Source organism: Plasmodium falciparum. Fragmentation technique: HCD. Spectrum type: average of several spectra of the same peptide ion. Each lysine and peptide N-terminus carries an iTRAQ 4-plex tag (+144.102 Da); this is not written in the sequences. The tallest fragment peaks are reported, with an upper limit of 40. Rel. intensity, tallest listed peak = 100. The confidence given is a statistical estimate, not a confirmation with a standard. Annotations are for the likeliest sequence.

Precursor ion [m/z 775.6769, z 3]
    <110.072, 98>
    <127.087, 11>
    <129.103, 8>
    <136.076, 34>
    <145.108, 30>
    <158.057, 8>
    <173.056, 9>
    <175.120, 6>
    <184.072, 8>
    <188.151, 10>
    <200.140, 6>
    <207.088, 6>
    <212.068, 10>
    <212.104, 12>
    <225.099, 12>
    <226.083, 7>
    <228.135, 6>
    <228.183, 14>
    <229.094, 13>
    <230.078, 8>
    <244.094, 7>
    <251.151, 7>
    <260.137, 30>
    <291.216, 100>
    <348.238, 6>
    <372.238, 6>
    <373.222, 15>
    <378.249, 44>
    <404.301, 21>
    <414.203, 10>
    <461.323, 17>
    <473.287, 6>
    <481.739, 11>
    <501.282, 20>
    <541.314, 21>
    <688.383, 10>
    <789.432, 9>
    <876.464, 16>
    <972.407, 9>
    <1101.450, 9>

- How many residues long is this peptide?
  The peptide is 17 residues long.

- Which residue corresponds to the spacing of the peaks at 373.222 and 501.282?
  The distance between the peaks is 128.060, which fits the residue mass of glutamine (Q), 128.059.

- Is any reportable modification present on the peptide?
  Yes, the peptide is modified: phosphorylation on S6.

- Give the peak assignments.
    291.216 y_1
  378.249 y_2
  541.314 y_3
  688.383 y_4
  789.432 y_5
  876.464 y_6
  260.137 b_1
  373.222 b_2
  501.282 b_3
  972.407 b_8-H3PO4
  1101.450 b_9-H3PO4
  473.287 a_3
  173.056 int. GD
  207.088 int. HS-H2O
  225.099 int. HS
  251.151 int. LH
  414.203 int. LQGD
  110.072 immonium H
  136.076 immonium Y
  145.108 tag ion

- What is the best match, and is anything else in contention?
  DLQGDS(ph)DDELHSTFYSK
Conf.: secure

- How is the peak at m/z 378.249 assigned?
  The annotation at m/z 378.249 is y_2, which stands for the last 2 residues (SK), charge 1+.